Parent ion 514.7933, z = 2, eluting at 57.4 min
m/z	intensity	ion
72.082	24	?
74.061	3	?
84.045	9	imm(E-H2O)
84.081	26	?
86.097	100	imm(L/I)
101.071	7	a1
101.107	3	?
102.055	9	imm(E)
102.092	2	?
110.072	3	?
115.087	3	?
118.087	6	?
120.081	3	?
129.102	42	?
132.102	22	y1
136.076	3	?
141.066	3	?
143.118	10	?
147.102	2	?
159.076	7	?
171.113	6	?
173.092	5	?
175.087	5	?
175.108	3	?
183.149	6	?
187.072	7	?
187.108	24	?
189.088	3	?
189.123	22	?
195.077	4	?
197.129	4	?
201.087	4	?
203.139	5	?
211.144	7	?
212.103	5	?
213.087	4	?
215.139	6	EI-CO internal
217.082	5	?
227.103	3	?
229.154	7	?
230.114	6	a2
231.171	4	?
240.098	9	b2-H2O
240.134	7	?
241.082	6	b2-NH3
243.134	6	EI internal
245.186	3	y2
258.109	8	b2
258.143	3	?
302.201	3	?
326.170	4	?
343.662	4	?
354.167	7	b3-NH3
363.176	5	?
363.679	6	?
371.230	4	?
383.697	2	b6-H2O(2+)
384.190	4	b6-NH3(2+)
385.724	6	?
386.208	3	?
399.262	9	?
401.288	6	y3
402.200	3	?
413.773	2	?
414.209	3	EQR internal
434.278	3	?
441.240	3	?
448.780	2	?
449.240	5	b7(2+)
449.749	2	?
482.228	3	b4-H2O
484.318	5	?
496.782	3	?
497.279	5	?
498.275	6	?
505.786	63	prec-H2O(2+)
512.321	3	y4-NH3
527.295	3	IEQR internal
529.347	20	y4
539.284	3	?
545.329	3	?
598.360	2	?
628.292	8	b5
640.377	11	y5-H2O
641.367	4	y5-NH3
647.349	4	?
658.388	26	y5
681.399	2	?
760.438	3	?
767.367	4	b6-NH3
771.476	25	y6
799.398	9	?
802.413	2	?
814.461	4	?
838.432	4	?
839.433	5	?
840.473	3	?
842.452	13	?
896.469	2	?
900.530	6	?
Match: QEIEQRLL (0.80) or QELEQRLL (0.15)
Neutral mass: 1027.572 Da

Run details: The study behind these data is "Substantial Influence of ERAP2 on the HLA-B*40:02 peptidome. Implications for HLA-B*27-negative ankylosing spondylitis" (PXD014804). The specimen is from Homo sapiens. Experimental condition: strain: HMy2.C1R transfected with HLA-B*40:02; material: B lymphoblastoid cells; extract: HLA class I-bound peptides (W6/32 immunoaffinity, acid elution). The analysis was done without digesting the sample with a protease. Fragmentation: HCD; instrument: Q Exactive.